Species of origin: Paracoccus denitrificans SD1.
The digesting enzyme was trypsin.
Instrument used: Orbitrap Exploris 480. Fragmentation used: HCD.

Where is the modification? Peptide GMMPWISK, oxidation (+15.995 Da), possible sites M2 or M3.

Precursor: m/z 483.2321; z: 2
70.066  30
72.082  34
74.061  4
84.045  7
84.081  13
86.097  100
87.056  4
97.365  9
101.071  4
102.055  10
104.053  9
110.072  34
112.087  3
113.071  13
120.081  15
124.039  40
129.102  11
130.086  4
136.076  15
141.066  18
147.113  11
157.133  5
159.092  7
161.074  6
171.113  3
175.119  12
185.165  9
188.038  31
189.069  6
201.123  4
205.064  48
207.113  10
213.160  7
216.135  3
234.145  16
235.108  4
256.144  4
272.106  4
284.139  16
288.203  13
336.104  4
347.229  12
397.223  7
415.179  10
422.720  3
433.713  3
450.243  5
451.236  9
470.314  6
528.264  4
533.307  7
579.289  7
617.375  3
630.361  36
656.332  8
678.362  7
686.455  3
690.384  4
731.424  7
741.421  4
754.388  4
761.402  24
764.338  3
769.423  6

The modification lies on M2, hence GM(ox)MPWISK. Ion evidence (b2 at 205.064 and y6 at 761.402) fits M2, not M3.

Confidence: 0.99
Peak labels:
- imm L/I, 86.097
- b2, 205.064
- y5, 630.361
- imm P, 70.066
- y6, 761.402
- b2-CH4SO, 141.066
- y2, 234.145
- imm K-NH3, 84.081
- y3, 347.229
- y1-H2O, 129.102
- y1, 147.113
- internal MPW, 415.179
- precursor-CH4SO++, 451.236
- imm M, 104.053
- imm W, 159.092
- y4, 533.307
- internal PWI, 397.223
- internal MPWI, 528.264
- b3-CH4SO, 272.106
- b3, 336.104
- y1-NH3, 130.086
- y2-H2O, 216.135